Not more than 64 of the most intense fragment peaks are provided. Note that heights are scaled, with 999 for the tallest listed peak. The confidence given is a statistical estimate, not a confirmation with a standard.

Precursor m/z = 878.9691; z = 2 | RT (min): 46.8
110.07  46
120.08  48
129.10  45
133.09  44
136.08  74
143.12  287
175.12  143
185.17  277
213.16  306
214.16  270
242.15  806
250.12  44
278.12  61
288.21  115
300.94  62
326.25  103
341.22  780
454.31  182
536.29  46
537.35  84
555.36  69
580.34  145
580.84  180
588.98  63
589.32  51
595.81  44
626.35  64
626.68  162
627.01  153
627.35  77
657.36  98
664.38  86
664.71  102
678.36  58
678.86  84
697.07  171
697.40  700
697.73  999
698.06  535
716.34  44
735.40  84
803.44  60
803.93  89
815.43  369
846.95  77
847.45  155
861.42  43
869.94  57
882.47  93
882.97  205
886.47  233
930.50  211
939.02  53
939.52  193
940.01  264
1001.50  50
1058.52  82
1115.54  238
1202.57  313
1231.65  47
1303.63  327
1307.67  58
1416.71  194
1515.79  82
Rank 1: [Carbamidomethyl]-IAVLTSGGDAPGMNAAVR 70%
Observed mass: 1755.924 Da
Interpreted peaks: 175.12 = y1, 815.43 = y8, 886.47 = y9, 1001.50 = y10, 1058.52 = y11, 1115.54 = y12, 1202.57 = y13, 1303.63 = y14, 1416.71 = y15, 1515.79 = y16, 242.15 = b2, 341.22 = b3, 454.31 = b4, 555.36 = b5, 537.35 = b5-H2O, 143.12 = a1, 214.16 = a2, 185.17 = internal VL-CO, 213.16 = internal VL

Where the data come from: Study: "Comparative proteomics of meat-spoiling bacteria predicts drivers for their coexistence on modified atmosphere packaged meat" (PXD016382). Conditions of this sample: material: bacterial cells; medium: meat simulation medium; time: exponential growth phase. Enzyme: trypsin. Instrument used: Q Exactive HF-X. Fragmentation used: HCD.